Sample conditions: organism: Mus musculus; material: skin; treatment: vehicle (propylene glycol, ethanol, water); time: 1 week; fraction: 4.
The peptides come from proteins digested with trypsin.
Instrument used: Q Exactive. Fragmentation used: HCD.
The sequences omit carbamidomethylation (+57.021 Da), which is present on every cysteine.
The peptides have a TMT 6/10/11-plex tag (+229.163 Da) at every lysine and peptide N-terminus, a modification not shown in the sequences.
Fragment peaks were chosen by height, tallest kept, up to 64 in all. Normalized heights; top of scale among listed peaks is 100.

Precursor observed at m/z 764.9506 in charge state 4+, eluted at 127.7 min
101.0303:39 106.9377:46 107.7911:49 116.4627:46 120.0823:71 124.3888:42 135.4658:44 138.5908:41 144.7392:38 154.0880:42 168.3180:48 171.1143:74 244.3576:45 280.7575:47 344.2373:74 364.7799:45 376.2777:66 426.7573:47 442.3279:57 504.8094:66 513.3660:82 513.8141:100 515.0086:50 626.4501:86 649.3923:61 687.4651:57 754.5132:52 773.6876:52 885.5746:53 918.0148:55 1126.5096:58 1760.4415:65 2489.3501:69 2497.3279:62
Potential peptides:
  LVALQGQSLILECIAEGFPTPTIK (prob. 90%)
Modifications: only the fixed ones
Formula: C134[13C]8H236N30[15N]2O39S
Share of listed intensity explained: 31%
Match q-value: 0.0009
Assignments: 376.2777 is y1, 687.4651 is y4, 344.2373 is y4^2, 885.5746 is y6, 442.3279 is b2, 513.3660 is b3, 626.4501 is b4, 754.5132 is b5, 120.0823 is immonium F